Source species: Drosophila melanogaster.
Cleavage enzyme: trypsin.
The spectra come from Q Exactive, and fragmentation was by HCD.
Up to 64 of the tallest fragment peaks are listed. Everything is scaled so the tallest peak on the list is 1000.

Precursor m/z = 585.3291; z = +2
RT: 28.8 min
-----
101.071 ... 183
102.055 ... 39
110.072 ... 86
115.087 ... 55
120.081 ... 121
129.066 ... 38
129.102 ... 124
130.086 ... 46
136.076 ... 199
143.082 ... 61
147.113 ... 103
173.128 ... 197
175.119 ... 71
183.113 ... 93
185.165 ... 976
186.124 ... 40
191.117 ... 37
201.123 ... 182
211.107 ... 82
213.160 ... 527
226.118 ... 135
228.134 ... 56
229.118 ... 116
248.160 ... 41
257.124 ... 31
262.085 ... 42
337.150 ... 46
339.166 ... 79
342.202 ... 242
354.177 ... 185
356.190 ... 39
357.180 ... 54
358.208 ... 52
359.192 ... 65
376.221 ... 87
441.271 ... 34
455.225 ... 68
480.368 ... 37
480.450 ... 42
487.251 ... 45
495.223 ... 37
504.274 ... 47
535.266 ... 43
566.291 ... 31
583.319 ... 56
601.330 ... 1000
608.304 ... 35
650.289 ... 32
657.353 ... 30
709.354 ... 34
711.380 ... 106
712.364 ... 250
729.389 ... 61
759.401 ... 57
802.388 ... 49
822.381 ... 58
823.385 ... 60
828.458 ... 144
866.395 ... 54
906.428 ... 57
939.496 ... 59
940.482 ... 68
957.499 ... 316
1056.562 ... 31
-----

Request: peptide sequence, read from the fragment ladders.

Precursor: m/z 585.3291; charge: 2+; neutral mass: 1168.644 Da.

y-ion ladder, read starting at the C-terminus, from H2O plus a proton (19.018):
y1 147.113: +128.095 = K
y2 248.160: +101.047 = T
y3 376.221: +128.061 = Q
y4 504.274: +128.053 = Q
y5 601.330: +97.056 = P
y6 729.389: +128.059 = Q
y7 828.458: +99.069 = V
y8 957.499: +129.041 = E
y9 1056.562: +99.063 = V
The last y ion falls 113.09 short of MH+, which corresponds to L/I

b ladder, starting at 1.007 for a proton, read from the N-terminus:
b2 213.160: +212.153 = possibly L/I + V
b3 342.202: +129.042 = E
b4 441.271: +99.069 = V

LVEVQPQQTK, calculated mass 1168.645 Da, is the peptide that was matched. Caveat: nothing in these steps tells L from I.

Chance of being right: 0.99
Peak identities: 101.071 is Q immonium, 102.055 is E immonium, 129.102 is y1-H2O, 130.086 is y1-NH3, 147.113 is y1, 185.165 is a2, 201.123 is internal-VE-CO, 211.107 is internal-VE-H2O, 213.160 is b2, 226.118 is internal-QP, 228.134 is internal-VQ, 229.118 is internal-VE, 248.160 is y2, 257.124 is internal-QQ, 339.166 is internal-EVQ-H2O, 342.202 is b3, 354.177 is internal-QPQ, 356.190 is y6-H2O²⁺, 357.180 is internal-EVQ, 358.208 is y3-H2O, 359.192 is y3-NH3, 376.221 is y3, 441.271 is b4, 455.225 is internal-PQQT, 487.251 is y4-NH3, 504.274 is y4, 583.319 is y5-H2O, 601.330 is y5, 711.380 is y6-H2O, 712.364 is y6-NH3, 729.389 is y6, 828.458 is y7, 939.496 is y8-H2O, 957.499 is y8, 1056.562 is y9